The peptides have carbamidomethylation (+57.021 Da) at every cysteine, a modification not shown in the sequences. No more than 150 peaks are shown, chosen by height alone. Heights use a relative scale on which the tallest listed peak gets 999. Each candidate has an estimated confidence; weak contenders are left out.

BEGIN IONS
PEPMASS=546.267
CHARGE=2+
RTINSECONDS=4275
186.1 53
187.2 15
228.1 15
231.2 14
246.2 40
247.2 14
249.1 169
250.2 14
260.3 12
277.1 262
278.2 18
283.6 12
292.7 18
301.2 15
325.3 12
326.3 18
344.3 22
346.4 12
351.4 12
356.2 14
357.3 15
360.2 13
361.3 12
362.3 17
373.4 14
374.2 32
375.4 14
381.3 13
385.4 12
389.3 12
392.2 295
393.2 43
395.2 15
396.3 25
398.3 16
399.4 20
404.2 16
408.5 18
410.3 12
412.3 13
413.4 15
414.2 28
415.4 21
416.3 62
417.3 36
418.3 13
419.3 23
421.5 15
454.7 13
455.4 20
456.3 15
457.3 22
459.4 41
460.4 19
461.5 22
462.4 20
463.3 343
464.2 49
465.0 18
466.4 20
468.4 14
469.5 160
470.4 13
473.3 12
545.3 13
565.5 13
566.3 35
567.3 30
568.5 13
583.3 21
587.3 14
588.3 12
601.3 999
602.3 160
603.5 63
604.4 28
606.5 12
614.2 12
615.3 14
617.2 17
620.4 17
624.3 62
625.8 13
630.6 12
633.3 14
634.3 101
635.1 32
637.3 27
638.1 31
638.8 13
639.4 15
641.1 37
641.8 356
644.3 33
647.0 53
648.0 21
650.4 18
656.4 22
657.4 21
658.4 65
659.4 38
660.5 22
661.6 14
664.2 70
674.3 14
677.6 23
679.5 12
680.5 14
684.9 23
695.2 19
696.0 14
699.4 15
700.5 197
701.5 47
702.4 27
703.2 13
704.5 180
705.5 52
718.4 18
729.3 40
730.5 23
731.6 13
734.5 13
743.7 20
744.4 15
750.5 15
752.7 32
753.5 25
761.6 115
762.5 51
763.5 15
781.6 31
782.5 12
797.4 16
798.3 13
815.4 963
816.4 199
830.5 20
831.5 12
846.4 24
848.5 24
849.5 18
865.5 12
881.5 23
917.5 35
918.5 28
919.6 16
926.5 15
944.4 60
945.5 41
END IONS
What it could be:
- FEDVPEEVK 99%
Mods: none
Matched intensity: 51%
Protein: Lipoprotein (Bd3118, Q6MIN5)
Position in protein: 36-44
Neutral mass: 1090.519 Da
Residues the ladder does not order: P5-E7
Fragment matches: 246.2 = y2, 249.1 = a2, 277.1 = b2, 374.2 = b3-H2O, 392.2 = b3, 393.2 = b3+i, 463.3 = a4, 583.3 = y5-H2O, 601.3 = y5, 602.3 = y5+i, 700.5 = y6, 701.5 = y6+i, 815.4 = y7, 816.4 = y7+i, 846.4 = b7, 944.4 = y8, 945.5 = b8

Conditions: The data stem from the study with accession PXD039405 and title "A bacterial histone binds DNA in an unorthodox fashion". Sample conditions: organism: Bdellovibrio bacteriovorus; material: cells; extract: sucrose gradient top fraction (soluble cytosolic proteins); method: LTQ Orbitrap Velos, CID, 120 min stepped gradient. Proteins were subjected to digestion with trypsin. Spectra were acquired by CID fragmentation. Fragments were measured at unit resolution, so match them within 0.5 m/z.